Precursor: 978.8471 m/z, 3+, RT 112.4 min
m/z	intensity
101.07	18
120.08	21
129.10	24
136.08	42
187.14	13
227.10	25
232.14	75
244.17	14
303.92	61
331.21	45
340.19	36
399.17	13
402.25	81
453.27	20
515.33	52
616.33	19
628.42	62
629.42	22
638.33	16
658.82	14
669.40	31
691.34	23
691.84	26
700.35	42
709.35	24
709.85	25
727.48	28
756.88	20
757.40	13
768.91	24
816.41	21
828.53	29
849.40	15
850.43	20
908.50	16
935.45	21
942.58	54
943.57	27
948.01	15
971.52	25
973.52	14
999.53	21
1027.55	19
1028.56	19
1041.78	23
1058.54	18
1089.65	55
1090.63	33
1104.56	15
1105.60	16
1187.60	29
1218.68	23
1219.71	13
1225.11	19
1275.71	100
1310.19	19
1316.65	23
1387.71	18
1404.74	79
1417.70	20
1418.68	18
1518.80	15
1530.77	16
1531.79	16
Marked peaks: 101.07 immonium Q, 120.08 immonium F, 232.14 y_2, 331.21 y_3, 402.25 y_4, 515.33 y_5, 628.42 y_6, 658.82 b_12 2+, 669.40 b_6, 700.35 b_13-H2O 2+, 709.35 b_13 2+, 709.85 b_13 2+ iso1, 727.48 y_7, 756.88 b_14-H2O 2+, 828.53 y_8, 942.58 y_9, 971.52 b_9, 1058.54 b_10, 1089.65 y_10, 1187.60 b_11, 1218.68 y_11, 1275.71 y_12, 1316.65 b_12, 1387.71 y_13-NH3, 1404.74 y_13, 1417.70 b_13, 1530.77 b_14, 1531.79 b_14 iso1
Interpretation: LRVTAQSTNSEETIEGEFNTVLLAVGR, 0.99
Molecular formula: C125H208N36O45 | Precursor mass error: +3.4 ppm | Share of listed intensity explained: 58% | Cleavages seen: 18 of 26 | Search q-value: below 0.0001 | Organism: Mus musculus | Order not fixed by the main ion series: L1-Q6, S7-N9, G26-R27

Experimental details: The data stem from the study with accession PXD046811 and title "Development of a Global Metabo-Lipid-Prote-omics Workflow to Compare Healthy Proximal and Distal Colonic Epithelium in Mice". Sample: Mus musculus. Cleaved with trypsin. Instrument = Q Exactive HF-X; fragmentation = HCD.